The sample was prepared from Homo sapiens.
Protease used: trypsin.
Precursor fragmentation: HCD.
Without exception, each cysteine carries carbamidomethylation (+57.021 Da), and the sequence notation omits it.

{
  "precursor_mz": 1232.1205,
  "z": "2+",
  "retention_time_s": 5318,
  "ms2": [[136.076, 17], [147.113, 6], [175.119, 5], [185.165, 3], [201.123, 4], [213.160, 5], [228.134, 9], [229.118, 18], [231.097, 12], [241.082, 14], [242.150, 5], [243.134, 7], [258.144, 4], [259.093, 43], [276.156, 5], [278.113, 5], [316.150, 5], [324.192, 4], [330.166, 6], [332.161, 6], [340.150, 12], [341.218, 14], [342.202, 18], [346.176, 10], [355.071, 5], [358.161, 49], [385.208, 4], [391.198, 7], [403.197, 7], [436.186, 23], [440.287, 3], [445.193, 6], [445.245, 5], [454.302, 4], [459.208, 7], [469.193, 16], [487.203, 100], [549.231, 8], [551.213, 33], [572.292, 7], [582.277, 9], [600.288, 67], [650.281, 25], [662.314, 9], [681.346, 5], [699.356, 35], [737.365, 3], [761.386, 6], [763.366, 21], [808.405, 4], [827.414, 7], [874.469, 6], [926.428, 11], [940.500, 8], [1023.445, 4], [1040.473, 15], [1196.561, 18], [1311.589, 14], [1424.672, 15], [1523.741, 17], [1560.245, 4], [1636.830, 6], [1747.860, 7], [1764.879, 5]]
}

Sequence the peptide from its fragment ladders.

The precursor's neutral mass is 2462.226 Da, given m/z 1232.1205 and charge 2+.

With water plus a proton (19.018) as the starting point, the y ladder from the C-terminus reads:
y1 147.113: +128.095 = K
y2 276.156: +129.043 = E
y3 436.186: +160.030 = C(+57.02)
y4 551.213: +115.027 = D
y5 650.281: +99.068 = V
y6 763.366: +113.085 = L/I
y7 926.428: +163.062 = Y
y8 1040.473: +114.045 = N
y(n) 1196.561: +156.088 = a gap consistent with R, or G + V
y(n) 1311.589: +115.028 = D
y(n) 1424.672: +113.083 = L/I
y(n) 1523.741: +99.069 = V
y(n) 1636.830: +113.089 = L/I
y(n) 1764.879: +128.049 = Q
Step from the final y ion to the whole peptide (MH+): 698.35 = a gap that this step does not resolve

b series, read from the N-terminus, starting from a proton (1.007):
b2 259.093: +258.086 = a gap consistent with E + E
b3 358.161: +99.068 = V
b4 487.203: +129.042 = E
b5 600.288: +113.085 = L/I
b6 699.356: +99.068 = V
b7 827.414: +128.058 = Q
b8 940.500: +113.086 = L/I

The steps fix [gap 258.086]VELVQLVLD[gap 156.088]NYLVDCEK, where a mass stands for residues that they leave open. Mass does not tell L from I, so L stands for either.

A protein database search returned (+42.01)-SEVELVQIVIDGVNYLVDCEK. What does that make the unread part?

(+42.01)-SE weighs 258.085, for the gap of 258.086.
GV weighs 156.090, for the gap of 156.088.
Its calculated mass is 2462.225 Da, and the precursor gives 2462.226.

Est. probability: 0.99
Ion assignments: 136.076 imm. Y, 147.113 y1, 185.165 internal LV-CO, 201.123 internal EV-CO, 213.160 internal LV, 228.134 internal VQ, 229.118 internal EV, 231.097 a2, 241.082 b2-H2O, 242.150 internal QI, 243.134 internal EL, 258.144 y2-H2O, 259.093 b2, 276.156 y2, 278.113 internal NY, 324.192 internal VEL-H2O, 330.166 a3, 340.150 b3-H2O, 341.218 internal LVQ, 342.202 internal VEL, 358.161 b3, 385.208 internal VIDG, 391.198 internal NYL, 436.186 y3, 440.287 internal VQIV, 454.302 internal LVQI, 459.208 a4, 469.193 b4-H2O, 487.203 b4, 551.213 y4, 572.292 a5, 582.277 b5-H2O, 600.288 b5, 650.281 y5, 681.346 b6-H2O, 699.356 b6, 763.366 y6, 827.414 b7, 926.428 y7, 940.500 b8, 1023.445 y8-NH3, 1040.473 y8, 1196.561 y10, 1311.589 y11, 1424.672 y12, 1523.741 y13, 1636.830 y14, 1747.860 y15-NH3, 1764.879 y15